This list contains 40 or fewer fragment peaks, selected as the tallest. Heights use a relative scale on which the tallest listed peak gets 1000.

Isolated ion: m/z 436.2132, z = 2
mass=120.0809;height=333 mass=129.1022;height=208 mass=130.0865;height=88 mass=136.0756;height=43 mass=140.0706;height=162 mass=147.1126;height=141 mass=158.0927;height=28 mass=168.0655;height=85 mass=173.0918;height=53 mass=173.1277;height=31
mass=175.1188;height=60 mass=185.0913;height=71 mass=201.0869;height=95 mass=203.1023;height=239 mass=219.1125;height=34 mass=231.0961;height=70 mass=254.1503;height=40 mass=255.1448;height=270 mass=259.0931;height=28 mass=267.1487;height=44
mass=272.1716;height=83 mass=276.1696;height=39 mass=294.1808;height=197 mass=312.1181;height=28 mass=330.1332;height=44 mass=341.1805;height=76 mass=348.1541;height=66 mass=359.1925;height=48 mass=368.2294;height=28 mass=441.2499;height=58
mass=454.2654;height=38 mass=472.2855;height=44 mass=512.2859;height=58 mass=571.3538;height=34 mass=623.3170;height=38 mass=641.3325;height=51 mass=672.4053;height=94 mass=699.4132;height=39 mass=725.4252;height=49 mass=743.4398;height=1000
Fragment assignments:
- 147.1126: y1
- 294.1808: y2
- 441.2499: y3
- 512.2859: y4
- 641.3325: y5
- 231.0961: b2
- 129.1022: y1-H2O
- 130.0865: y1-NH3
- 276.1696: y2-H2O
- 623.3170: y5-H2O
- 203.1023: a2
- 348.1541: int. EAF
- 120.0809: immonium F
Rank 1: TEEAFFK (99%)
Modifications: none | Formula: C41H58N8O13 | Monoisotopic mass: 870.4123 Da | Error: -0.6 ppm | Explained intensity: 37% | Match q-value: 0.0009 | Observed mass: 870.412 Da | Residues the ladder does not order: T1-E2

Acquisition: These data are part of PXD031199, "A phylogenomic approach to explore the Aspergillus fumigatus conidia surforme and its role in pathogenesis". Recorded for this sample: material: conidial surface peptides (trypsin shaving); medium: potato dextrose agar. Cleavage enzyme: trypsin. Note that the instrument was Q Exactive HF.